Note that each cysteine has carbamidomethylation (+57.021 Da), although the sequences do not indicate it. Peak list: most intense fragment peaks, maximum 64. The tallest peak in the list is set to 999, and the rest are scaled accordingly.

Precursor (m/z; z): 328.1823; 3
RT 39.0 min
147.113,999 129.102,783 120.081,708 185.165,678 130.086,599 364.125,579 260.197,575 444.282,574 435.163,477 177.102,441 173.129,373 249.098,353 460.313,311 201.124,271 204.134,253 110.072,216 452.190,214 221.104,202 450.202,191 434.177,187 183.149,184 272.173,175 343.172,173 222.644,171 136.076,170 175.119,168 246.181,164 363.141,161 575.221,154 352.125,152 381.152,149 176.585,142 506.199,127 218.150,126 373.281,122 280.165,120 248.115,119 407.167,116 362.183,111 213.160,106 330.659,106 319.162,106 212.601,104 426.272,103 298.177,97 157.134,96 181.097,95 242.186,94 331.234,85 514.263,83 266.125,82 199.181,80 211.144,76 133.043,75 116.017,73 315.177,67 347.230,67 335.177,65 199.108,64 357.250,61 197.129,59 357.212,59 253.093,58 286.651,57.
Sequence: QHDAASLLK
Confidence: confident
Modifications: none | Molecular formula: C42H71N13O14 | Calculated mass: 981.5243 Da | Precursor error: +0.7 ppm | Intensity explained: 45% | Protein match: Rho GTPase-activating protein 18 (ARHGAP18, Q8N392) | Organism: Homo sapiens | Neutral mass: 981.525 Da
Fragment ions: 110.072 -> immonium H; 129.102 -> y1-H2O; 130.086 -> y1-NH3; 147.113 -> y1; 242.186 -> y2-H2O; 248.115 -> b2-H2O; 249.098 -> b2-NH3; 260.197 -> y2; 266.125 -> b2; 363.141 -> b3-H2O; 364.125 -> b3-NH3; 373.281 -> y3; 381.152 -> b3; 434.177 -> b4-H2O; 435.163 -> b4-NH3; 452.190 -> b4; 460.313 -> y4; 506.199 -> b5-NH3

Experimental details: The sample was sourced from Homo sapiens. Experimental condition: material: colorectal tissue, microdissected cells (FFPE); clinical group: adenoma. Cleavage enzyme: trypsin. Peptides were fragmented with HCD.